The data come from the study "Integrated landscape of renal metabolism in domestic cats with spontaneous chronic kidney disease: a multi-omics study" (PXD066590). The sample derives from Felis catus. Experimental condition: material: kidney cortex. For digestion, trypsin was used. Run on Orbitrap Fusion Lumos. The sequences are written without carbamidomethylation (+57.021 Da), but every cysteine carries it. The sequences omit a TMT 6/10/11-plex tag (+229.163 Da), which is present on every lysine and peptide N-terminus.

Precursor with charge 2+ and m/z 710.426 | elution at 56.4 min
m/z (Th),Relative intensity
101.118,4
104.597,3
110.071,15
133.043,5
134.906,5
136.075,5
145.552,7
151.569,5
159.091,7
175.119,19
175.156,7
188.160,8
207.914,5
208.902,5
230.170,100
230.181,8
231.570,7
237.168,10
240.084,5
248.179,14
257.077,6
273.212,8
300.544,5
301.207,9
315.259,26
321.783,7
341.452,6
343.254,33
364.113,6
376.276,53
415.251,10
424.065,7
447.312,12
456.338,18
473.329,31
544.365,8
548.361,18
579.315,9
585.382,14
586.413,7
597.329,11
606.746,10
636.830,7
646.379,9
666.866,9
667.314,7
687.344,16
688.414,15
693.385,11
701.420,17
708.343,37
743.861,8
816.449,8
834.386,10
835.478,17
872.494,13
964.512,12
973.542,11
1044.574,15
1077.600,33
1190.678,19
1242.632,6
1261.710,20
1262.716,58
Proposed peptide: ILEGTETAK
Assignment confidence: confident
Chemical formula: C57[13C]8H112N12[15N]2O20 | Theoretical neutral mass: 1418.8386 Da | Matched intensity: 43% | Backbone bonds with an ion: 6 of 8 | Source protein: Mitochondrial ribosomal protein S22 (MRPS22, A0ABI7XTS0) | Protein positions: 230-238 | Observed mass: 1418.837 Da
Fragment ions: whole tag = 230.170 | y1 = 376.276 | y8 = 1077.600 | b1 = 343.254 | a1 = 315.259 | b2 = 456.338 | y3 = 548.361 | prec-H2O++ = 701.420 | y6 = 835.478 | b8 = 1044.574 | b3 = 585.382 | b6 = 872.494 | y2 = 447.312 | y7 = 964.512 | b7 = 973.542